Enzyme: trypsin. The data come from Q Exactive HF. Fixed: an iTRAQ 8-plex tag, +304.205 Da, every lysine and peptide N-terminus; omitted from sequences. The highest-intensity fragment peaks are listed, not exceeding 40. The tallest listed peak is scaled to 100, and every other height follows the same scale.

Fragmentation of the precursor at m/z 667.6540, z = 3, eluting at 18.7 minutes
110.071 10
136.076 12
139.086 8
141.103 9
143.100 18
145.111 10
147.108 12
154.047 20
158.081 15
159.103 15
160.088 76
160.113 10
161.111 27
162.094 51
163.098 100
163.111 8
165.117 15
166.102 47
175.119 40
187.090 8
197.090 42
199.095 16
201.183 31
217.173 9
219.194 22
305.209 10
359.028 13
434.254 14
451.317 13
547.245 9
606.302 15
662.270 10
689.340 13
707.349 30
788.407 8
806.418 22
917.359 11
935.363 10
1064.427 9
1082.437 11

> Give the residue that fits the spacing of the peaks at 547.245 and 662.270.
Gap of 115.025 observed, consistent with residue mass 115.027 for aspartate (D).

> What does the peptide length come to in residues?
Length: 15 residues.

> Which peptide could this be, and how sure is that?
  EGDTVIFASDDEQDR | 0.90

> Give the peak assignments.
y1 (175.119) | cleaved tag (305.209) | b1 (434.254) | y4 (547.245) | b3 (606.302) | y5 (662.270) | b4-H2O (689.340) | b4 (707.349) | b5-H2O (788.407) | b5 (806.418) | y8-H2O (917.359) | y8 (935.363) | y9-H2O (1064.427) | y9 (1082.437)

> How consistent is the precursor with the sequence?
m/z (calc) = 667.6499; error = +6.2 ppm.

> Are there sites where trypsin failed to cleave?
None present.

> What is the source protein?
Calcium dependent secretion activator (A0A3Q1GJW7), residues 562 to 576; the same sequence is also encoded elsewhere (other genes: 4).